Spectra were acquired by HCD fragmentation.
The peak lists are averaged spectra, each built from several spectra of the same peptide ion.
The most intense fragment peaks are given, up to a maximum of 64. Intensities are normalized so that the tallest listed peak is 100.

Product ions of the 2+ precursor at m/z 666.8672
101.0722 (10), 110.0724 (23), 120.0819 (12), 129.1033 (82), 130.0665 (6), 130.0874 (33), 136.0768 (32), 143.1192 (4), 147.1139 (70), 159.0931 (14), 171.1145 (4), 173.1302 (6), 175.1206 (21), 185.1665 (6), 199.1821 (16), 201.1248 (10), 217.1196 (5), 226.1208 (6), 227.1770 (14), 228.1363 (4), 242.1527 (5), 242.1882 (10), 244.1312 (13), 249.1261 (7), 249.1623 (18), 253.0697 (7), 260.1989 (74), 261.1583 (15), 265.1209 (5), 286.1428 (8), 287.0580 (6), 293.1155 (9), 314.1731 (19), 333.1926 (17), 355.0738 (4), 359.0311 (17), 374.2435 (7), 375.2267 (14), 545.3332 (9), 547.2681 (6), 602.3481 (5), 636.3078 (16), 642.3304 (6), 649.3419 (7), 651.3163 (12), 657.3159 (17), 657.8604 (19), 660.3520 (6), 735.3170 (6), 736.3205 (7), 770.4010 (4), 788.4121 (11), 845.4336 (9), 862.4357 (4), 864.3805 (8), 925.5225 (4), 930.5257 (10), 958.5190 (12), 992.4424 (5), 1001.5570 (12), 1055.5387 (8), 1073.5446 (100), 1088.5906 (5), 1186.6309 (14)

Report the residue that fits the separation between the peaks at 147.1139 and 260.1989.
A residue mass of 113.0841, that of leucine or isoleucine (L/I), matches the observed gap of 113.0850.

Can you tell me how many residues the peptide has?
Its length is 11 residues.

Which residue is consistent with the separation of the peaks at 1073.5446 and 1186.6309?
The gap equals 113.0863 and corresponds to leucine or isoleucine (L/I), which has a residue mass of 113.0841.

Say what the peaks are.
147.1139	y1 +K
260.1989	y2 +L
375.2267	y3 +D
545.3332	y5 +GI
602.3481	y10(2+)
547.2681	b4
660.3520	b5 +L
788.4121	b6 +Q
845.4336	b7 +G
958.5190	b8 +I
1073.5446	b9 +D
1186.6309	b10 +L
129.1033	y1-H2O
130.0874	y1-NH3
242.1882	y2-H2O
770.4010	b6-H2O
1055.5387	b9-H2O
249.1261	a2
930.5257	a8
657.8604	precursor-H2O(2+)
143.1192	internal GI-CO
171.1145	internal GI
242.1527	internal LQ
286.1428	internal GID
101.0722	immonium Q
120.0819	immonium F

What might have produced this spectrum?
EFNRLQGIDLK
ID confidence: 99%
Could also be: nothing close

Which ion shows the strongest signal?
For m/z 1073.5446, the assignment is b9: the first 9 residues (EFNRLQGID), charge 1+.

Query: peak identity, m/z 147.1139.
At m/z 147.1139 the ion is y1, which denotes the last residue (K), charge 1+.

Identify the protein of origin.
tRNA/tmRNA (uracil-C(5))-methyltransferase (trmA, P23003), residues 279 to 289.